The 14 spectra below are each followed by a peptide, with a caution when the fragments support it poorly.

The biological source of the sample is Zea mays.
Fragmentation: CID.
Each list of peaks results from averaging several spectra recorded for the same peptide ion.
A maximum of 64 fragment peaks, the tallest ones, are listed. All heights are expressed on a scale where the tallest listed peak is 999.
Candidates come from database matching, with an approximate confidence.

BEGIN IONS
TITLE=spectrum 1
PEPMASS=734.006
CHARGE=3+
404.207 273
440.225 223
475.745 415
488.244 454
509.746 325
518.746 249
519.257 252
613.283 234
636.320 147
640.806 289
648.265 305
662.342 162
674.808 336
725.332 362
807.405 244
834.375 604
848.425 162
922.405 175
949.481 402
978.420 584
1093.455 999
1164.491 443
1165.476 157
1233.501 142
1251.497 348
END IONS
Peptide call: HKPANSATAASADGSVSC(+57.02)ESPR (confidence 90%)
Matched intensity: 60%
Fragment matches: 488.244 is y4, 648.265 is y5, 834.375 is y7, 978.420 is y9, 1093.455 is y10, 1164.491 is y11, 807.405 is b8, 404.207 is b8 2+, 949.481 is b10, 1233.501 is y12-H2O, 674.808 is b15-H2O 2+, 1165.476 is y11 isotope

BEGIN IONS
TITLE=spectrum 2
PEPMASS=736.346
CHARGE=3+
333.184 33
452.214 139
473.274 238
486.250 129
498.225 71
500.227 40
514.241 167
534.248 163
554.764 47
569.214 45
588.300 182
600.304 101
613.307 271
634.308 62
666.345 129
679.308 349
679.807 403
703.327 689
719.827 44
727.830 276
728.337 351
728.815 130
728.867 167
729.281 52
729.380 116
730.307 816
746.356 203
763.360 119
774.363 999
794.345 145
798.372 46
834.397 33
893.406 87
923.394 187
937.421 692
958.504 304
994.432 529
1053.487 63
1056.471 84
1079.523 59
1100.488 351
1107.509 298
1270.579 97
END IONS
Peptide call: KWVADYC(+57.02)AIYYADDGAVAR (confidence 99%)
Matched intensity: 48%
Fragment matches: 473.274 is y5, 588.300 is y6, 703.327 is y7, 774.363 is y8, 937.421 is y9, 1100.488 is y10, 600.304 is b5, 763.360 is b6, 923.394 is b7, 994.432 is b8, 1107.509 is b9, 1270.579 is b10, 1079.523 is a9

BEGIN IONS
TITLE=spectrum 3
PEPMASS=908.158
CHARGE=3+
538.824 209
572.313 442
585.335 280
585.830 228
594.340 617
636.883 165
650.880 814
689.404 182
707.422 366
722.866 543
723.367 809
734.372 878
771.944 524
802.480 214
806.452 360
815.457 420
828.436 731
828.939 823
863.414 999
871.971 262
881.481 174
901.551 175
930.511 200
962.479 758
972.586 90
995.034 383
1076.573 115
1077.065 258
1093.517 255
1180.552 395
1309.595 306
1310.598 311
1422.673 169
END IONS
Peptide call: HLNKPVIVASQLLESMVEYPTPTR (confidence 99%)
Matched intensity: 71%
Fragment matches: 734.372 is y6, 863.414 is y7, 962.479 is y8, 1093.517 is y9, 1180.552 is y10, 1309.595 is y11, 1422.673 is y12, 689.404 is b6, 802.480 is b7, 901.551 is b8, 972.586 is b9, 594.340 is b11 2+, 650.880 is b12 2+, 707.422 is b13 2+, 771.944 is b14 2+, 815.457 is b15 2+, 930.511 is b17 2+, 995.034 is b18 2+, 1076.573 is b19 2+, 585.335 is b11-H2O 2+, 585.830 is b11-NH3 2+, 806.452 is b15-H2O 2+, 871.971 is b16-H2O 2+, 1077.065 is b19 2+ isotope, 1310.598 is y11 isotope

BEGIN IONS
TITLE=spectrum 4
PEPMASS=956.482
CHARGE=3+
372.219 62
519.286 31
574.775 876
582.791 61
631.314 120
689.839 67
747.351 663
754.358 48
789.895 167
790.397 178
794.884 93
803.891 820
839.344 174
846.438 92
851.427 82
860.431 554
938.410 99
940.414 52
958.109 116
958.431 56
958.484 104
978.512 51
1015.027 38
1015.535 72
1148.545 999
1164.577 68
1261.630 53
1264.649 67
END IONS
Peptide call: IASVLHEDIGEVDDLIPLVC(+57.02)C(+57.02)FGPAK (confidence 90%)
Matched intensity: 85%
Fragment matches: 372.219 is y4, 519.286 is y5, 839.344 is y7, 938.410 is y8, 1148.545 is y10, 574.775 is y10 2+, 1261.630 is y11, 631.314 is y11 2+, 978.512 is b9, 1164.577 is b11, 582.791 is b11 2+, 689.839 is b13 2+, 747.351 is b14 2+, 803.891 is b15 2+, 860.431 is b16 2+, 1015.027 is b19 2+, 794.884 is b15-H2O 2+, 851.427 is b16-H2O 2+, 1015.535 is b19 2+ isotope

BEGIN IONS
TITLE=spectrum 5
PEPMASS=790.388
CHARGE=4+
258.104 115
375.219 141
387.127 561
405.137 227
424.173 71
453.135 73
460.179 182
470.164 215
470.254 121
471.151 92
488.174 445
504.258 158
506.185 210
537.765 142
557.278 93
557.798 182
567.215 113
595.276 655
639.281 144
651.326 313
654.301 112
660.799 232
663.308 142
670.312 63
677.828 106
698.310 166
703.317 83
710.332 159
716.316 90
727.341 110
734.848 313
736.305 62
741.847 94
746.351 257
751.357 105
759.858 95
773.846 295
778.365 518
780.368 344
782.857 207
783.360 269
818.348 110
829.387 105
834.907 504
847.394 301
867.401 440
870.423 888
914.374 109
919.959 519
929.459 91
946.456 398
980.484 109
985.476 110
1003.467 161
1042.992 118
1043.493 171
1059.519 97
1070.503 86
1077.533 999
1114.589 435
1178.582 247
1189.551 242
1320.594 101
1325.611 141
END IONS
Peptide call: LFGSHGFTVQDMVALSGGHTLGVAHC(+57.02)ANFK (confidence 90%)
Matched intensity: 42%
Fragment matches: 639.281 is y5, 1003.467 is y9, 677.828 is y12 2+, 734.848 is y14 2+, 778.365 is y15 2+, 834.907 is y16 2+, 870.423 is y17 2+, 919.959 is y18 2+, 985.476 is y19 2+, 1042.992 is y20 2+, 746.351 is b7, 847.394 is b8, 946.456 is b9, 537.765 is b10 2+, 1189.551 is b11, 595.276 is b11 2+, 1320.594 is b12, 660.799 is b12 2+, 710.332 is b13 2+, 829.387 is b8-H2O, 1043.493 is y20 2+ isotope

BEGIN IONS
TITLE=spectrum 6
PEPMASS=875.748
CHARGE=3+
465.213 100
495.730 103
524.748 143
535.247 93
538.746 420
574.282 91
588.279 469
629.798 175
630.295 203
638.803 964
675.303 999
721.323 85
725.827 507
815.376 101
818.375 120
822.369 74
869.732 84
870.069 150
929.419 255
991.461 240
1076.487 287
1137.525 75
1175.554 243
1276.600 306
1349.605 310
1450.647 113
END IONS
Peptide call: KGTNTSPENFVTPDFPATWGAMEK (confidence 90%)
Matched intensity: 93%
Fragment matches: 535.247 is y5, 721.323 is y6, 822.369 is y7, 495.730 is y9 2+, 1137.525 is y10, 1349.605 is y12, 675.303 is y12 2+, 1450.647 is y13, 725.827 is y13 2+, 815.376 is b8, 929.419 is b9, 465.213 is b9 2+, 1076.487 is b10, 538.746 is b10 2+, 1175.554 is b11, 588.279 is b11 2+, 1276.600 is b12, 638.803 is b12 2+, 818.375 is b15 2+, 629.798 is b12-H2O 2+, 630.295 is b12-NH3 2+, 869.732 is parent-H2O 3+, 870.069 is parent-H2O 3+ isotope

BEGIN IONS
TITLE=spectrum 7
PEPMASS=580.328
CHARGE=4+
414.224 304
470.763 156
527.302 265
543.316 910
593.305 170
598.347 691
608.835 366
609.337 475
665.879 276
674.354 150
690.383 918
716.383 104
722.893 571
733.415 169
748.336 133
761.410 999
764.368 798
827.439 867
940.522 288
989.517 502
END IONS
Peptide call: KLQLDYLDLYLIHFPVATR (confidence 99%)
Matched intensity: 82%
Fragment matches: 543.316 is y5, 690.383 is y6, 827.439 is y7, 414.224 is y7 2+, 940.522 is y8, 470.763 is y8 2+, 527.302 is y9 2+, 608.835 is y10 2+, 722.893 is y12 2+, 598.347 is b5, 761.410 is b6, 989.517 is b8, 733.415 is a6, 609.337 is y10 2+ isotope

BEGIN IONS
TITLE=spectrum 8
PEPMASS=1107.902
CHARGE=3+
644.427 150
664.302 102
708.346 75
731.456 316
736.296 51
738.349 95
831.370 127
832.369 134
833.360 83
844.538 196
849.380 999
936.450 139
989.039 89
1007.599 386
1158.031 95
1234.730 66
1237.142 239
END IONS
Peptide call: IFGASGMGQPPTDSPLLDSSEQVYISSLALLK (confidence 60%)
Fragment matches: 644.427 is y6, 731.456 is y7, 844.538 is y8, 1007.599 is y9, 1234.730 is y11, 1237.142 is y23 2+, 664.302 is b7, 849.380 is b9, 831.370 is b9-H2O, 832.369 is b9-H2O isotope, 833.360 is b9-H2O 2nd isotope

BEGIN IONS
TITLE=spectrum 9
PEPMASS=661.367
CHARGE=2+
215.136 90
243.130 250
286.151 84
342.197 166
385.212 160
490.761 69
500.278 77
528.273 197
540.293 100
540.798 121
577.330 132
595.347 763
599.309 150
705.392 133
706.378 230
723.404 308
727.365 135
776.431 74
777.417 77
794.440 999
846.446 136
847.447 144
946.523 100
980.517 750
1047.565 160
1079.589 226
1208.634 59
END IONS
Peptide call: LEVWAQPIHTK (confidence 99%)
Matched intensity: 91%
Fragment matches: 385.212 is y3, 595.347 is y5, 723.404 is y6, 794.440 is y7, 980.517 is y8, 490.761 is y8 2+, 1079.589 is y9, 540.293 is y9 2+, 1208.634 is y10, 243.130 is b2, 342.197 is b3, 528.273 is b4, 599.309 is b5, 727.365 is b6, 577.330 is y5-H2O, 705.392 is y6-H2O, 706.378 is y6-NH3, 776.431 is y7-H2O, 777.417 is y7-NH3, 215.136 is a2, 500.278 is a4, 286.151 is int VW, 540.798 is y9 2+ isotope

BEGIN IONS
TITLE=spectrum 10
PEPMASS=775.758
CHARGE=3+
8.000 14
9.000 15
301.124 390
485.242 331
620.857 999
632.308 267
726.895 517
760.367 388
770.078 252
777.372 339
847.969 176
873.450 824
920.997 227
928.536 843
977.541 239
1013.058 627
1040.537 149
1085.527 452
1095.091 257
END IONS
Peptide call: HYAIFQIPDPSKPSGTVAAVVK (confidence 90%)
Matched intensity: 89%
Fragment matches: 928.536 is y10, 620.857 is y13 2+, 726.895 is y15 2+, 920.997 is y18 2+, 977.541 is y19 2+, 1013.058 is y20 2+, 301.124 is b2, 485.242 is b4, 632.308 is b5, 760.367 is b6, 873.450 is b7, 1085.527 is b9, 1040.537 is b20 2+, 770.078 is parent-NH3 3+

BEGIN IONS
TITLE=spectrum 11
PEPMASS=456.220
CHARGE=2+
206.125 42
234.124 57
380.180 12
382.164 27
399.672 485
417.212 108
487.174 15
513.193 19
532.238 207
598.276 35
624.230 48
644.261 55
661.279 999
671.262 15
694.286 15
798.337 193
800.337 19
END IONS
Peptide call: IHEDNQR (confidence 99%)
Matched intensity: 85%
Fragment matches: 417.212 is y3, 532.238 is y4, 661.279 is y5, 798.337 is y6, 399.672 is y6 2+, 487.174 is int EDNQ

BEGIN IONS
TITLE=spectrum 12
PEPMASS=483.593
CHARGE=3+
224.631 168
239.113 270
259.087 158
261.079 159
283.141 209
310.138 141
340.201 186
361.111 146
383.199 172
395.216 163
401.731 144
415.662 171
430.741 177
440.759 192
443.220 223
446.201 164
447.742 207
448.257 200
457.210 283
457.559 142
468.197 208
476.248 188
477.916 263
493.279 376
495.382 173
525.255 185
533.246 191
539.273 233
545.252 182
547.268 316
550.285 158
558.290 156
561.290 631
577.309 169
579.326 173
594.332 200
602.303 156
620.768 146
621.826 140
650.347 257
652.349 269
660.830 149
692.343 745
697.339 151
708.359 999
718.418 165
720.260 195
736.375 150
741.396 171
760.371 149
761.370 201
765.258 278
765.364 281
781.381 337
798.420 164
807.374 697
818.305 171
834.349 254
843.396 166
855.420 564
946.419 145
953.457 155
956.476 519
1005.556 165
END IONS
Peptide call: KGVAHTFFTQANK (confidence 99%)
Matched intensity: 35%
Fragment matches: 561.290 is y5, 708.359 is y6, 855.420 is y7, 956.476 is y8, 547.268 is y9 2+, 660.830 is y12 2+, 493.279 is b5, 594.332 is b6, 741.396 is b7, 443.220 is y4-NH3, 476.248 is b5-NH3, 577.309 is b6-NH3, 550.285 is b10-H2O 2+, 477.916 is parent-NH3 3+, 457.210 is int AHTF, 533.246 is int HTFF

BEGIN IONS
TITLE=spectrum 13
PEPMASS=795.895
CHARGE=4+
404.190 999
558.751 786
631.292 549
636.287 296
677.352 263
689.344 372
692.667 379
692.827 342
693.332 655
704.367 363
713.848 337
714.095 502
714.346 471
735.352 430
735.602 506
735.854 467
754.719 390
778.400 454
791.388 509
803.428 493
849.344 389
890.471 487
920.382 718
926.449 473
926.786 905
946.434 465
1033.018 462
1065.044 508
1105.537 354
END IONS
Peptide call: LESPHLAELDLAPHLFGSHPVAGSWDPC(+57.02)K (confidence 90%)
Matched intensity: 60%
Fragment matches: 404.190 is y3, 849.344 is y7, 920.382 is y8, 558.751 is y10 2+, 946.434 is y17 2+, 631.292 is y17 3+, 692.667 is y19 3+, 735.352 is y27 4+, 677.352 is b6, 1105.537 is b10, 1033.018 is b19 2+, 926.449 is b26 3+, 791.388 is parent-H2O 4+, 735.602 is y27 4+ isotope, 735.854 is y27 4+ 2nd isotope, 926.786 is b26 3+ isotope

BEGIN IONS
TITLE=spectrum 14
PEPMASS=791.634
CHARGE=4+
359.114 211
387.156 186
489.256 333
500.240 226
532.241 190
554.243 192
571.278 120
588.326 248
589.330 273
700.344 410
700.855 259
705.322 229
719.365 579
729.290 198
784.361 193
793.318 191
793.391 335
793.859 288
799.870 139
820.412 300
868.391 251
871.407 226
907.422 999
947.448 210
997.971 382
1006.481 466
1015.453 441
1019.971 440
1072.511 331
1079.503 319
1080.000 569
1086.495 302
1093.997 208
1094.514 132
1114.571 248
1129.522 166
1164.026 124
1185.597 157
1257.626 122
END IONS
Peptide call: KIWSYNDVYTDGRPTQGGFASTMVVDQK (confidence 90%)
Matched intensity: 46%
Fragment matches: 489.256 is y4, 588.326 is y5, 719.365 is y6, 820.412 is y7, 947.448 is y18 2+, 997.971 is y19 2+, 1079.503 is y20 2+, 907.422 is b7, 1006.481 is b8, 799.870 is b13 2+, 1019.971 is b18 2+, 1164.026 is b21-NH3 2+, 1080.000 is y20 2+ isotope